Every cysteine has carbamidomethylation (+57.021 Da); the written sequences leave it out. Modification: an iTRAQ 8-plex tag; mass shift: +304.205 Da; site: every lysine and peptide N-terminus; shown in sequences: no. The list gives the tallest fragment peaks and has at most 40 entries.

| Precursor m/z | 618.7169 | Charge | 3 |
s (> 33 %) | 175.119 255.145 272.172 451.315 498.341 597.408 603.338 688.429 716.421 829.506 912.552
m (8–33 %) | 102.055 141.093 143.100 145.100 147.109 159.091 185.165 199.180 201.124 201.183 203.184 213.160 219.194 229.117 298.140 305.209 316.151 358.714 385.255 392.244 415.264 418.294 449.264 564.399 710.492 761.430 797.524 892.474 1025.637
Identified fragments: 716.421: b5, 603.338: b4, 597.408: y5, 829.506: b6, 498.341: y4, 175.119: y1, 912.552: y8, 688.429: a5, 272.172: y2, 255.145: y2-NH3, 797.524: y7, 385.255: y3, 449.264: b2, 298.140: int(IDS-H2O), 1025.637: y9, 710.492: y6, 392.244: b1, 213.160: int(LV), 316.151: int(IDS), 185.165: int(LV-CO), 201.124: int(SL), 229.117: int(ID)
Call: SGPGLLIDSLVLLPR (confidence 0.99)
Mods: only the fixed ones | Chemical formula: C78[13C]7H148N21[15N]O23 | Mass error: -0.2 ppm | Cleavages seen: 13 of 14 | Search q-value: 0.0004 | From protein: Laminin subunit beta-2 (LAMB2, P55268) | Measured neutral mass: 1853.129 Da | Peptide ends: one end was not made by the enzyme | Order not fixed by the main ion series: P3-G4

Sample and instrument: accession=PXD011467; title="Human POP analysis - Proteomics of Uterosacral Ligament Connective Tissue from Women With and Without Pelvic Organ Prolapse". The origin of the sample is Homo sapiens. The sample: material: uterosacral ligament connective tissue. Digestion protease: trypsin. Instrument = Q Exactive.